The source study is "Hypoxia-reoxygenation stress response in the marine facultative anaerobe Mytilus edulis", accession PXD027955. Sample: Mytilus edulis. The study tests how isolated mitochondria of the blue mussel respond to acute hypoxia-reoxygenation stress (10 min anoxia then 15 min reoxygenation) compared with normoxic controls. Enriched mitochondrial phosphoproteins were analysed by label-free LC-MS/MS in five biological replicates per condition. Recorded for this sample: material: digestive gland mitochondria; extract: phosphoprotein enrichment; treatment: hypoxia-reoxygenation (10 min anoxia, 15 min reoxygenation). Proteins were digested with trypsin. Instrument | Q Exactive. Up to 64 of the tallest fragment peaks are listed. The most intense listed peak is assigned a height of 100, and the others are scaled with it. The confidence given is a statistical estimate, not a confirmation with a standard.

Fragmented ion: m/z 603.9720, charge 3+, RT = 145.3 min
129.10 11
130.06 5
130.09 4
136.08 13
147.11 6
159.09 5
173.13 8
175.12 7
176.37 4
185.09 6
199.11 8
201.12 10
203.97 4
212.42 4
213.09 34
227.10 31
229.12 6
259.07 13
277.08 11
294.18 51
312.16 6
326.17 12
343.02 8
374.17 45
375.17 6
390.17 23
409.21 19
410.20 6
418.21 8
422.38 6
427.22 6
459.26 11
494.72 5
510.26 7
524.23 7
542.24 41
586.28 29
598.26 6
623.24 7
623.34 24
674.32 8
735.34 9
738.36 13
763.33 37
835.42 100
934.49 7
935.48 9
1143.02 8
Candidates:
1) EM[Oxidation]IPEFIVPDLTDFK (very high)
Molecular formula: C84H128N16O26S
Calculated monoisotopic mass: 1808.8906 Da
Error: +1.9 ppm
Explained intensity: 78%
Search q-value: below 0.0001
From protein: MRPL41 (MEDL_535, A0A8S3PQF6)
Observed mass: 1808.894 Da
Residues the ladder does not order: E1-M2, P4-F6
Peak annotations: y1-H2O = 129.10 | y1-NH3 = 130.09 | y1 = 147.11 | internal PE-CO = 199.11 | internal DL-CO = 201.12 | b2-CH4SO = 213.09 | internal PE = 227.10 | internal DL = 229.12 | b2-H2O = 259.07 | b2 = 277.08 | y2 = 294.18 | internal VPD = 312.16 | b3-CH4SO = 326.17 | internal PEF = 374.17 | b3 = 390.17 | y3 = 409.21 | y7 2+ = 418.21 | internal PDLT = 427.22 | y4 = 510.26 | internal PDLTD = 542.24 | b5-H2O = 598.26 | y5 = 623.34 | a6 = 735.34 | y6 = 738.36 | b6 = 763.33 | y7 = 835.42 | y8 = 934.49 | y8 13C = 935.48